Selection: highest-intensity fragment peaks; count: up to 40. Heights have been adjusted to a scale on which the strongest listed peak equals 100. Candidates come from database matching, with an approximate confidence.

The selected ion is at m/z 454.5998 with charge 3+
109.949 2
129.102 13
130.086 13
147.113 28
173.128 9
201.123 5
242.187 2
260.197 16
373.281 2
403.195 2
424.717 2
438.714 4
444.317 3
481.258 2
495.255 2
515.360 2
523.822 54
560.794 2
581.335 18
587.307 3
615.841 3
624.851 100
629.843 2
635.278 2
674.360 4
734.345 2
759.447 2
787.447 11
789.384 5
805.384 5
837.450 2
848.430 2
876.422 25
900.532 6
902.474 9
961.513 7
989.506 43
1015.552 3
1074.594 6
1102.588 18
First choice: ISDFREVAALIK 99%
PTMs: none; Elemental formula: C62H104N16O18; Intensity explained: 78%; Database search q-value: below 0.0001; Stretches of unproven order: F4-V7
Labelled peaks: 624.851 [y11²⁺] | 523.822 [y9²⁺] | 989.506 [b9] | 147.113 [y1] | 1102.588 [b10] | 581.335 [y10²⁺] | 260.197 [y2] | 130.086 [y1-NH3] | 129.102 [y1-H2O] | 173.128 [a2] | 961.513 [a9] | 1074.594 [a10] | 201.123 [b2] | 444.317 [y4] | 615.841 [y11-H2O²⁺] | 515.360 [y5] | 373.281 [y3] | 495.255 [b9²⁺] | 242.187 [y2-H2O]

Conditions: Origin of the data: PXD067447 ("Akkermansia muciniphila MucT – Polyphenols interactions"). The sample derives from Akkermansia muciniphila ATCC BAA-835. Digestion: trypsin. MS2 spectra: HCD, acquired on Orbitrap Exploris 480.